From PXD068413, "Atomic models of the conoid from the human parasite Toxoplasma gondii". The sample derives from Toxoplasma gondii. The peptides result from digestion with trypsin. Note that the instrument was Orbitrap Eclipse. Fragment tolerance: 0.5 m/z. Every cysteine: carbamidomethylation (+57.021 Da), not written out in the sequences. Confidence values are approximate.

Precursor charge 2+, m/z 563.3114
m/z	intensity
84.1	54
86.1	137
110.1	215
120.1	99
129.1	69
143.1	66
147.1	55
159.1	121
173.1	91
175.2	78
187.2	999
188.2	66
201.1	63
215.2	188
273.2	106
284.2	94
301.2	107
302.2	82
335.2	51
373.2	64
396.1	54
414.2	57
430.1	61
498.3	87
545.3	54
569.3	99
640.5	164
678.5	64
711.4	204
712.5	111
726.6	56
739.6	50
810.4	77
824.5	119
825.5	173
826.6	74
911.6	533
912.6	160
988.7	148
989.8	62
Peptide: TLSLAAAYSTK
Est. probability: 0.99
Mods: none | Precursor error: +0.5 ppm | Share of listed intensity explained: 60% | Backbone bonds with an ion: 8 of 10 | Species: Toxoplasma gondii | Measured neutral mass: 1124.608 Da | Order taken from the database: T1-L2, S9-T10
Labelled peaks:
86.1  imm L/I
129.1  y1-H2O+
147.1  y1+
187.2  a2+
215.2  b2+
284.2  b3-H2O+
302.2  b3+
335.2  y3+
498.3  y4+
569.3  y5+
640.5  y6+
711.4  y7+
712.5  y7+ M+1
824.5  y8+
911.6  y9+
912.6  y9+ M+1